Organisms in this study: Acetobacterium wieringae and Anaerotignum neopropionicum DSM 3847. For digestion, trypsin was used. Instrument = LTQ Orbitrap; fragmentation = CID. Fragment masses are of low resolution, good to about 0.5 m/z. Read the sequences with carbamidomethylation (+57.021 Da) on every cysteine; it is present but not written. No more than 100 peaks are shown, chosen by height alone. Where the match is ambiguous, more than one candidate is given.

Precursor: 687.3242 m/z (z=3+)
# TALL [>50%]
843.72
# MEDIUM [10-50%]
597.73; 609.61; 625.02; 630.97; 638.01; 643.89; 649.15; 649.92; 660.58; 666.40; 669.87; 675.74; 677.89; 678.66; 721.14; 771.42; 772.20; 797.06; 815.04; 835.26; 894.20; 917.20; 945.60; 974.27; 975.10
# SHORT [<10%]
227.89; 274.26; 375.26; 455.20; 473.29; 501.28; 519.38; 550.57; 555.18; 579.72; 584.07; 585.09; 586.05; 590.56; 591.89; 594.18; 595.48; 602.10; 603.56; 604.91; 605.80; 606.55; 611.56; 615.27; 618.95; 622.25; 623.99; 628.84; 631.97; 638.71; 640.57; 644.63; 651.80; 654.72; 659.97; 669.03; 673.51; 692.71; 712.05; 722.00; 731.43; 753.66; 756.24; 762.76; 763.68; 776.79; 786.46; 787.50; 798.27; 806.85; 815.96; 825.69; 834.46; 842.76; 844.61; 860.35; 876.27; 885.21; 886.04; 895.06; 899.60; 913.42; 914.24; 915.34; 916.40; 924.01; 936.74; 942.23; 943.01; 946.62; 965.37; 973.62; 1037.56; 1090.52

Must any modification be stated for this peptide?
Yes, the peptide bears oxidation on M4.

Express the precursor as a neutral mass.
The expression (m/z − 1.00728) × 3 evaluates to 2058.951 Da.

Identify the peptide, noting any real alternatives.
IGGM(+15.99)GSTGSSTANHVHFEVR
Posterior probability: 99%
Other candidates: none close

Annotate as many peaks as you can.
274.26,y2
375.26,b4
630.97,y18^3
638.01,b14^2
649.15,y11^2
649.92,y19^3
721.14,y13^2
771.42,y14^2
786.46,y6
787.50,y6 13C
815.04,y15^2
834.46,y16-18^2
843.72,y16^2
894.20,b18^2
917.20,y17^2
945.60,y18^2
974.27,y19^2
1037.56,y8

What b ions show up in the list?
b4, b14 and b18.

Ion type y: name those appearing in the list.
y2, y6, y8, y11, y13, y14, y15, y16, y17, y18 and y19.

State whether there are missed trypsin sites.
None present.

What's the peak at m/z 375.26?
The signal at m/z 375.26 is annotated b4: the first 4 residues (IGGM), charge 1+.